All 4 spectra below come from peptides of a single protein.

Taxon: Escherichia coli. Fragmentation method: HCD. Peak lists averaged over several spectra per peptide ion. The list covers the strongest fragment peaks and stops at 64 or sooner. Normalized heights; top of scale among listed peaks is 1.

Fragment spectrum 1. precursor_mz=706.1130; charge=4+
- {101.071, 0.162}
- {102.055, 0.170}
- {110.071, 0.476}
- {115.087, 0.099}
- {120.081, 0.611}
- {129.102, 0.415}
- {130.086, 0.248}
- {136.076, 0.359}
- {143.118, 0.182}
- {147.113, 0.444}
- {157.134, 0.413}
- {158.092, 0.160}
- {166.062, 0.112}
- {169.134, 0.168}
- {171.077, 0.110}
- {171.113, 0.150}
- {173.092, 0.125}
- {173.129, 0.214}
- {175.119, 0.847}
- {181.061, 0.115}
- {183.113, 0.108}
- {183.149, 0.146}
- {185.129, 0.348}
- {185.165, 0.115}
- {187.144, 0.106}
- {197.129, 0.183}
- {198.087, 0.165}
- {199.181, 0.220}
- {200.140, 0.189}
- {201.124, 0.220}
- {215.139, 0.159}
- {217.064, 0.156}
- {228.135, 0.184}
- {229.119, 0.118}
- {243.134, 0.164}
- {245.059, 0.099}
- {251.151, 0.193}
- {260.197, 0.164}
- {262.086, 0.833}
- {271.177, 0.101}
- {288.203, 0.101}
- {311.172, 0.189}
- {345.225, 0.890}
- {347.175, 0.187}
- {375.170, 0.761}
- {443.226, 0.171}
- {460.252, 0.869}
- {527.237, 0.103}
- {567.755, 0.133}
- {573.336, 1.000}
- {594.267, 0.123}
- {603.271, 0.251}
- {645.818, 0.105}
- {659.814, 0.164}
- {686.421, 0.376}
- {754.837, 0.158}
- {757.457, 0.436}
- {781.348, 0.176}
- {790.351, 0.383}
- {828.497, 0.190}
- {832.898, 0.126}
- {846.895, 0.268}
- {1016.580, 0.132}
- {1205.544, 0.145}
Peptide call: M(ox)NIPVFHDDQHGTAIISTAAILN(deam)GLR
Match confidence: secure, 99%
Alternatives: none in contention
Assignments: imm. Q at 101.071; imm. H at 110.071; imm. F at 120.081; internal-GL-CO at 143.118; internal-AI-CO at 157.134; y1-NH3+ at 158.092; internal-PV-CO at 169.134; internal-GL at 171.113; internal-TA at 173.092; internal-IS-CO at 173.129; y1+ at 175.119; internal-IS-H2O at 183.113; internal-AI at 185.129; internal-PV at 197.129; b2-CH4SO+ at 198.087; internal-NI-CO at 200.140; internal-IS at 201.124; internal-NI at 228.135; internal-LN(deam) at 229.119; b2-NH3+ at 245.059; b2+ at 262.086; y2-NH3+ at 271.177; y2+ at 288.203; b3-CH4SO+ at 311.172; y3+ at 345.225; a3+ at 347.175; b3+ at 375.170; y4-NH3+ at 443.226; y4+ at 460.252; b14+++ at 527.237; y5+ at 573.336; y6+ at 686.421; b13++ at 754.837; y7+ at 757.457; b14-H2O++ at 781.348; b14++ at 790.351; y8+ at 828.497; b15++ at 846.895; y10+ at 1016.580

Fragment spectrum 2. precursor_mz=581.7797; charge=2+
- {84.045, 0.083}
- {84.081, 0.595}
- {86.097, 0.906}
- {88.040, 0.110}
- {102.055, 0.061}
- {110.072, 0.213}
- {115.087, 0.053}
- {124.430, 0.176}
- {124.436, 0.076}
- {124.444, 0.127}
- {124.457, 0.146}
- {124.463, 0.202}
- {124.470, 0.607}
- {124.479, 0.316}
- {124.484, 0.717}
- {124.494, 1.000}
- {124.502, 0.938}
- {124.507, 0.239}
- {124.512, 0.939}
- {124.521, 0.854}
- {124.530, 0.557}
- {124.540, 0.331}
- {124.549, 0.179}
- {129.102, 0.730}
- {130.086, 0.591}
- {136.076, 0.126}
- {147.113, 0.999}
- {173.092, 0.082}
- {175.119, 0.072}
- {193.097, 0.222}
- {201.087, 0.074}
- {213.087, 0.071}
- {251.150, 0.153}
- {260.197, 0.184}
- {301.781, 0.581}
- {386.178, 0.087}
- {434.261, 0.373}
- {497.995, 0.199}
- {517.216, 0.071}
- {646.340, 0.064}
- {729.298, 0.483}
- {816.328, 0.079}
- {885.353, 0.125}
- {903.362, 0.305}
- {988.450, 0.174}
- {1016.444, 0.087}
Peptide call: NDRMPDSSLK
Match confidence: secure, 99%
Alternatives: none in contention
Assignments: imm. K-NH3 at 84.081; imm. L/I at 86.097; imm. D at 88.040; y1-H2O+ at 129.102; y1-NH3+ at 130.086; y1+ at 147.113; y2+ at 260.197; b3+ at 386.178; y4+ at 434.261; b4+ at 517.216; y6+ at 646.340; b6+ at 729.298; b7+ at 816.328; b8-H2O+ at 885.353; b8+ at 903.362; a9+ at 988.450; b9+ at 1016.444

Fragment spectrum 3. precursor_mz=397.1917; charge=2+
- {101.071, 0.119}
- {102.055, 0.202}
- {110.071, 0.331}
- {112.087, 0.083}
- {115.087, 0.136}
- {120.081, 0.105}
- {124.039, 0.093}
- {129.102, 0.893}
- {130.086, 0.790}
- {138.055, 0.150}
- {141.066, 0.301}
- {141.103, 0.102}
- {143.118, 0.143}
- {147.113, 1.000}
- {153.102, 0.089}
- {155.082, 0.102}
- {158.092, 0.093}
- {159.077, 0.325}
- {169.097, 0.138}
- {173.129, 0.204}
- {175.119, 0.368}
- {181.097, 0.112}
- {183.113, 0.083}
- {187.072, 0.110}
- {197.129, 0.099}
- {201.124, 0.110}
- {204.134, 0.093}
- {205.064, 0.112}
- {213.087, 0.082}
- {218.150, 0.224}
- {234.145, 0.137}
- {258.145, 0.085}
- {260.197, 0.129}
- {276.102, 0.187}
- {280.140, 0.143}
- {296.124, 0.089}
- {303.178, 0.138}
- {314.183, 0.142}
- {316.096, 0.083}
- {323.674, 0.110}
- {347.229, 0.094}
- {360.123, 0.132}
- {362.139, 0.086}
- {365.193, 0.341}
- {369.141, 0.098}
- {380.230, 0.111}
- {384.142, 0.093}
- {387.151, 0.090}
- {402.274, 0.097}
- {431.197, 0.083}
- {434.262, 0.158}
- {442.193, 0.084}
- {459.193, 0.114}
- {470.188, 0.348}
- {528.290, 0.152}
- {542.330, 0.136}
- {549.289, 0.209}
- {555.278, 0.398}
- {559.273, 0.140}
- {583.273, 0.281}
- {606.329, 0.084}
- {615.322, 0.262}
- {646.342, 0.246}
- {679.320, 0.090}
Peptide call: M(ox)PDSSLK
Match confidence: secure, 99%
Alternatives: none in contention
Assignments: y1-H2O+ at 129.102; y1-NH3+ at 130.086; y1+ at 147.113; b2-CH4SO+ at 181.097; y2+ at 260.197; b3-CH4SO+ at 296.124; y6++ at 323.674; y3+ at 347.229; b3+ at 360.123; precursor-CH4SO++ at 365.193; internal-PDSS at 387.151; y4+ at 434.262; b5-CH4SO+ at 470.188; y5+ at 549.289; b6-CH4SO+ at 583.273; y6+ at 646.342

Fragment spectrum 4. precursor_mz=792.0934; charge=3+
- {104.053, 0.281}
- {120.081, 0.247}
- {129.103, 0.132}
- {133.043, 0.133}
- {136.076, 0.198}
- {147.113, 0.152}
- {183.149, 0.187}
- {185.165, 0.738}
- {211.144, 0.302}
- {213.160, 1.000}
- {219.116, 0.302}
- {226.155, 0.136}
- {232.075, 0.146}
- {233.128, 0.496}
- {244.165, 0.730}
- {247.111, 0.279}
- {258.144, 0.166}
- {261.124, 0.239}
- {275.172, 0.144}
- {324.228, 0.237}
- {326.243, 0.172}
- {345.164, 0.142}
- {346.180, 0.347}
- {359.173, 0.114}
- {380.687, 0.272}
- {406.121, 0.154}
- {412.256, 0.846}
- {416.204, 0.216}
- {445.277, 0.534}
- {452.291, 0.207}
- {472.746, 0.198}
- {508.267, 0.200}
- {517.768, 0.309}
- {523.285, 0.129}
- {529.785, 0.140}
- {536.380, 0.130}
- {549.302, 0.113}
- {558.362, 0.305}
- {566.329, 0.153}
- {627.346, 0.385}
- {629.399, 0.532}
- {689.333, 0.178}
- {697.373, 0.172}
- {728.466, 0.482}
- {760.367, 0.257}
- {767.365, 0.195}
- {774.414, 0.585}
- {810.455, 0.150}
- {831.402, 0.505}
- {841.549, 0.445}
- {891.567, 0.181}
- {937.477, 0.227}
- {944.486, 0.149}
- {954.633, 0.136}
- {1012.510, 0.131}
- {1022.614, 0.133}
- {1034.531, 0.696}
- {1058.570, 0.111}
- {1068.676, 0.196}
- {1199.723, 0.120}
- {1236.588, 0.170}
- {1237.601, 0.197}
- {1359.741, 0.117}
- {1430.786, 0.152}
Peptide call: M(ox)VVSGAGAAAIAC(cam)MNLLVALGLQK
Match confidence: secure, 99%
Alternatives: none in contention
Assignments: imm. M at 104.053; y1-H2O+ at 129.103; imm. C(cam) at 133.043; y1+ at 147.113; a2+ at 219.116; b2+ at 247.111; y2-NH3+ at 258.144; y2+ at 275.172; internal-LLV at 326.243; internal-IAC(cam) at 345.164; b3+ at 346.180; internal-MNL at 359.173; internal-C(cam)MN at 406.121; internal-LGLQ at 412.256; y4+ at 445.277; y5+ at 558.362; y6+ at 629.399; b8+ at 689.333; y7+ at 728.466; b9+ at 760.367; b10+ at 831.402; y8+ at 841.549; b11+ at 944.486; y9+ at 954.633; y10+ at 1068.676; y11+ at 1199.723; y12+ at 1359.741; y13+ at 1430.786

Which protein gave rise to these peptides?
NADP-dependent malic enzyme (maeB, P76558).

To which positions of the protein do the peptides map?
MNIPVFHDDQHGTAIISTAAILNGLR (154-179), MVVSGAGAAAIACMNLLVALGLQK (190-213), NDRMPDSSLK (680-689), MPDSSLK (683-689).

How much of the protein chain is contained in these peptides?
60 of 759 residues; coverage 8%.